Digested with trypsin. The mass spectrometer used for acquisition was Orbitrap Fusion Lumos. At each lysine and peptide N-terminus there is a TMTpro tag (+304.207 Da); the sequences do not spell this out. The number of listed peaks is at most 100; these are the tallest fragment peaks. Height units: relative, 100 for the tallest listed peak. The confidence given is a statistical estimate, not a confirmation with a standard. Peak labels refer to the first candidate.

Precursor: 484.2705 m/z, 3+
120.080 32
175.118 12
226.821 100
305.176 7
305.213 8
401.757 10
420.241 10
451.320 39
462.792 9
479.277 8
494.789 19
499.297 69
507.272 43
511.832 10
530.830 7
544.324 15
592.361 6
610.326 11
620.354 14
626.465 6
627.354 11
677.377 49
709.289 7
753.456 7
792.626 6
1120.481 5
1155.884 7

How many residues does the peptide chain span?
Residues: 10.

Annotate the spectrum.
y1 +R at 175.118, y4 +PNL at 499.297, y5 +Q at 627.354, b1 +D at 420.241, b2 +S at 507.272, b3 +L at 620.354, b4 +G at 677.377, y5-NH3 at 610.326, a2 at 479.277, a3 at 592.361, F immonium at 120.080, cleaved tag at 305.213

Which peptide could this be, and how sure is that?
DSLGFQPNLR
Conf.: firm, 99%

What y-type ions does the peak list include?
y1, y4 and y5.

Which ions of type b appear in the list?
b1, b2, b3 and b4.

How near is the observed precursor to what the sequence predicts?
With a calculated m/z of 484.2706, the error comes to -0.3 ppm.

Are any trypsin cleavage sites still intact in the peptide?
Missed sites: 0.